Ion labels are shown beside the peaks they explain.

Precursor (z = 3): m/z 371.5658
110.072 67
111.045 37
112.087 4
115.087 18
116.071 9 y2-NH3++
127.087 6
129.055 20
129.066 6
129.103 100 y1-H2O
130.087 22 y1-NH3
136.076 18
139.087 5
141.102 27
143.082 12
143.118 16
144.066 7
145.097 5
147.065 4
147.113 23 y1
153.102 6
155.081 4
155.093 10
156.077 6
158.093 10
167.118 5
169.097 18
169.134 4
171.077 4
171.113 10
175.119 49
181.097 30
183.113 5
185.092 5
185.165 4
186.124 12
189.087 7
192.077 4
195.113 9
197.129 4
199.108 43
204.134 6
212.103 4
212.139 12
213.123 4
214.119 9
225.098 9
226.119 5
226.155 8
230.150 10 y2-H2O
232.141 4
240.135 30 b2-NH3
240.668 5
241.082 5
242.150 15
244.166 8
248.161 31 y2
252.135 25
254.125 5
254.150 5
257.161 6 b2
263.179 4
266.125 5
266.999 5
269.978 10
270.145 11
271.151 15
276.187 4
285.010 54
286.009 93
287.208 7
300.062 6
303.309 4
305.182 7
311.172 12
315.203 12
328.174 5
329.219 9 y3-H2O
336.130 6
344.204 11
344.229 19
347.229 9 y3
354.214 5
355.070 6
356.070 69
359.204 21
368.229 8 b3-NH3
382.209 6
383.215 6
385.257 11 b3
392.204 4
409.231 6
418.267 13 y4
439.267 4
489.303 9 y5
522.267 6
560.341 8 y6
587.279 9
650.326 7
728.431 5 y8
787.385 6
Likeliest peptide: AK(cam)KPAAAAVTK
P(correct): 60%
Alternatives: (cam)-AKKPAAAAVTK (15%); AKK(cam)PAAAAVTK (10%)
Source protein: Histone H1.2 (H1-2, P15864) | Location: 158-168 | Precursor neutral mass: 1111.676 Da

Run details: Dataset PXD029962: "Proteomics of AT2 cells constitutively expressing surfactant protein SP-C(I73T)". In terms of species, the sample is from Mus musculus. Conditions of this sample: strain: C57BL/6J; material: isolated lung alveolar type 2 cells; genotype: Sftpc I73T knock-in with Emc3 deletion in AT2 cells (I73T/CreERT;Emc3 flox/flox). The sample was digested using trypsin. Instrument = Q Exactive HF; fragmentation = HCD.